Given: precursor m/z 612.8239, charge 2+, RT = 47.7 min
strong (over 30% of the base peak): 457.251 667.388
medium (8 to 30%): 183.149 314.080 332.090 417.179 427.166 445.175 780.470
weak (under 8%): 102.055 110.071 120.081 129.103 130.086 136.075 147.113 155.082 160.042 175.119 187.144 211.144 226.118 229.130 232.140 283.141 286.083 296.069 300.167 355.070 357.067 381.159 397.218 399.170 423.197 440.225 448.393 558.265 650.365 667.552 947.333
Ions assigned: 155.082 int. PG | 175.119 y_1 | 183.149 int. LP-CO | 211.144 int. LP | 226.118 int. PGA | 232.140 y_2 | 283.141 int. PGAG | 314.080 b_3-H2O | 332.090 b_3 | 417.179 a_4 | 427.166 b_4-H2O | 440.225 y_5-NH3 | 445.175 b_4 | 457.251 y_5 | 558.265 b_5 | 650.365 y_7-NH3 | 667.388 y_7 | 780.470 y_8
ID: C[+39.9949]STLLPIPGAGR
Confidence in the match: moderate, 70%
Measured neutral mass: 1223.633 Da

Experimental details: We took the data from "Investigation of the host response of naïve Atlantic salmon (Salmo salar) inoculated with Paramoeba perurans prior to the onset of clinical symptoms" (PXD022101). Sample organism: Salmo salar. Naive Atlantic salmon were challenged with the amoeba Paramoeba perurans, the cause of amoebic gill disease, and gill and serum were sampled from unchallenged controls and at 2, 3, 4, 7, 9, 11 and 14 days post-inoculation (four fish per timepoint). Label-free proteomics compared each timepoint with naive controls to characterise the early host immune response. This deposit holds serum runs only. Conditions of this sample: material: blood serum. Enzyme: trypsin. Instrument used: Q Exactive. Fragmentation used: HCD.